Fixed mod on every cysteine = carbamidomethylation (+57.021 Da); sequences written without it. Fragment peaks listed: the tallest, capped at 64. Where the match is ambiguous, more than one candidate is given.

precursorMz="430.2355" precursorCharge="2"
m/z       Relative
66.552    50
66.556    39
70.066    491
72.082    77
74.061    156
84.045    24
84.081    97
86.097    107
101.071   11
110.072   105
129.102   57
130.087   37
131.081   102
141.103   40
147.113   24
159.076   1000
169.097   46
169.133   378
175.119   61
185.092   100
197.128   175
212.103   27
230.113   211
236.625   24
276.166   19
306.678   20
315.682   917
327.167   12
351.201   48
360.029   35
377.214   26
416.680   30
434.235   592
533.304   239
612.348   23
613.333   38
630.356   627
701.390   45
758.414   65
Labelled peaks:
- y1, 175.119
- y2, 276.166
- y3, 377.214
- y4, 434.235
- y5, 533.304
- y6, 630.356
- y6++, 315.682
- y7, 701.390
- y7++, 351.201
- y8, 758.414
- b2, 159.076
- b3, 230.113
- b4, 327.167
- y6-H2O, 612.348
- y6-NH3, 613.333
- y6-H2O++, 306.678
- b3-H2O, 212.103
- a1, 74.061
- a2, 131.081
- int. AP-CO, 141.103
- int. AP, 169.097
- int. PV-CO, 169.133
- int. PV, 197.128
- Imm-P, 70.066
- Imm-V, 72.082
Proposed sequence: TGAPVGTTR
Chance of being right: 99%
PTMs: none
Formula: C35H62N12O13
Precursor mass error: +0.6 ppm
Intensity explained: 88%
Cleavages seen: 8 of 8
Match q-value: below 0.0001
From protein: Acetyltransferase, GNAT family (MXAN_1062, Q1DDF0)
Residues: 92-100
Species: Myxococcus xanthus

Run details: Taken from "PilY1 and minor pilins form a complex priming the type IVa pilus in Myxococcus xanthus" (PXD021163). Sample source (organism): Myxococcus xanthus DK 1622. Recorded for this sample: strain: DK1622 derivative. Proteins were proteolysed with trypsin. The measurements were made on Q Exactive.